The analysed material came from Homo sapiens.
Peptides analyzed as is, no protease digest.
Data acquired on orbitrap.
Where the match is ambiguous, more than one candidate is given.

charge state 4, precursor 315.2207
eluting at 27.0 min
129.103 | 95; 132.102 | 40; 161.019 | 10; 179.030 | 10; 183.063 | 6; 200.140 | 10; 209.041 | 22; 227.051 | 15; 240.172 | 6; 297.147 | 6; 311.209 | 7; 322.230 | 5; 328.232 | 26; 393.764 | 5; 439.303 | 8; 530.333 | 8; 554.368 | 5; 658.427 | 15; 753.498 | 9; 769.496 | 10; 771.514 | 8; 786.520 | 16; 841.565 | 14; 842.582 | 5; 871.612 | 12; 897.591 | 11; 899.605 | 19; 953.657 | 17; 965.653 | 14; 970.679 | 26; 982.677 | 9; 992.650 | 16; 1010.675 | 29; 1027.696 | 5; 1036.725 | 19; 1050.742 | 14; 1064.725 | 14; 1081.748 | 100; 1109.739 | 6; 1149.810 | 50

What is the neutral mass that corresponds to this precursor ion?
1256.854 Da, where the mass equals 4 times (m/z − 1.00728).

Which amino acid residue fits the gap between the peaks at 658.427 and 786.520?
The match is lysine (K): gap 128.093, residue mass 128.095.

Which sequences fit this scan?
KKAKTTKKIVL, probability 99%

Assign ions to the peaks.
132.102 y1 +L, 129.103 b2++ +KK, 328.232 b3 +A, 658.427 b6 +KTT, 786.520 b7 +K, 393.764 b7++, 1027.696 b9 +KI, 240.172 b2-NH3, 311.209 b3-NH3, 439.303 b4-NH3, 769.496 b7-NH3, 897.591 b8-NH3, 1010.675 b9-NH3, 1109.739 b10-NH3

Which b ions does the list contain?
b2, b3, b6, b7 and b9.

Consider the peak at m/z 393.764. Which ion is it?
The peak at m/z 393.764 is assigned to b7++, which represents the first 7 residues (KKAKTTK), charge 2+.

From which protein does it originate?
Large ribosomal subunit protein eL42 (RPL36A, P83881), residues 58 to 68; number of other genes with the same peptide: 1.

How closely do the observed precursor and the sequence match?
Using the theoretical m/z of 315.2209, one obtains an error of -0.6 ppm.